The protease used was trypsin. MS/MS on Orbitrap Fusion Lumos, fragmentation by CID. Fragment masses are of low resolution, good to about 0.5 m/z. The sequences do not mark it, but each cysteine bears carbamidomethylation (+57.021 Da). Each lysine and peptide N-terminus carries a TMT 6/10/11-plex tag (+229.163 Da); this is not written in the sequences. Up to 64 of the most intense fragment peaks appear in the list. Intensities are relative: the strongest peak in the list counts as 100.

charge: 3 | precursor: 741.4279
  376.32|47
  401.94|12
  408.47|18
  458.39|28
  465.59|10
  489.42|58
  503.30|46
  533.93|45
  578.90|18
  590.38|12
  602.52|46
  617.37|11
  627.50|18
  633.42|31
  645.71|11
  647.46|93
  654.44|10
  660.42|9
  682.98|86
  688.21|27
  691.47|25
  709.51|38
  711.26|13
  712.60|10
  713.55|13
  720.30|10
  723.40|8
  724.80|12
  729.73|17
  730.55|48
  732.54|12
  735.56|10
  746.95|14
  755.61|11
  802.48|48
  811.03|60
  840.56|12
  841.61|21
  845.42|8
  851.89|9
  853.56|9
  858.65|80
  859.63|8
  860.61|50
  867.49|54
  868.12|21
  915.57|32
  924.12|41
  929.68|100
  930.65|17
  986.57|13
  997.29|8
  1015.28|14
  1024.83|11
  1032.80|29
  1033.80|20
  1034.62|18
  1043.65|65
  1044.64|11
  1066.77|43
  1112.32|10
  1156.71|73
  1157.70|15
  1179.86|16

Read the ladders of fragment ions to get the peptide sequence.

Precursor neutral mass is 2221.262 Da (m/z 741.4279, charge state 3+).

We read the y series from the C-terminus, starting from water plus a proton (19.018):
y1 376.32: +357.30 = K(+229.16)
y2 489.42: +113.10 = L/I
y3 602.52: +113.10 = L/I
y4 730.55: +128.03 = Q
y5 858.65: +128.10 = Q
y6 929.68: +71.03 = A
y7 1066.77: +137.09 = H
y8 1179.86: +113.09 = L/I
The whole peptide (MH+) lies 1042.41 above the last y ion, matching a gap of unknown composition

b ions in order from the N-terminus, measured from a proton (1.007):
b? 503.30: +502.29 = a gap consistent with C(+57.02) + L/I, or S + W, after taking off the terminal +229.16
b? 617.37: +114.07 = a gap consistent with N, or G + G
b? 802.48: +185.11 = a gap consistent with A + N, or G + Q
b? 915.57: +113.09 = L/I
b? 1043.65: +128.08 = Q
b? 1156.71: +113.06 = L/I

From these steps alone: [502.29 Da][114.07 Da][185.11 Da]LQLHAQQLLK. L stands for leucine or isoleucine, which have the same mass.

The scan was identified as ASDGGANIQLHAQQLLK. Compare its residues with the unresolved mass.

The gap of 502.29 is [+229.1629]-ASD, calculated 502.259.
The gap of 114.07 is GG, calculated 114.043.
The gap of 185.11 is AN, calculated 185.080.
Whole peptide: calculated 2221.258 Da, measured 2221.262.

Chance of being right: 99%
Interpreted peaks: 929.68 -> y6, 647.46 -> b11²⁺, 682.98 -> b12²⁺, 858.65 -> y5, 1156.71 -> b10, 1043.65 -> b9, 811.03 -> b14²⁺, 489.42 -> y2, 867.49 -> b15²⁺, 860.61 -> y14²⁺, 730.55 -> y4, 802.48 -> b7, 376.32 -> y1, 503.30 -> b3, 602.52 -> y3, 533.93 -> y7²⁺, 1066.77 -> y7, 924.12 -> b16²⁺, 915.57 -> b8, 458.39 -> b8²⁺, 841.61 -> y5-NH3, 578.90 -> b10²⁺, 930.65 -> y6 M+1, 1179.86 -> y8, 1157.70 -> b10 M+1, 746.95 -> b13²⁺, 713.55 -> y4-NH3, 711.26 -> y10²⁺, 590.38 -> y8²⁺, 617.37 -> b5, 1044.64 -> b9 M+1, 465.59 -> y6²⁺, 712.60 -> y4-H2O, 735.56 -> prec-H2O³⁺, 654.44 -> y9²⁺, 660.42 -> a6, 859.63 -> y5 M+1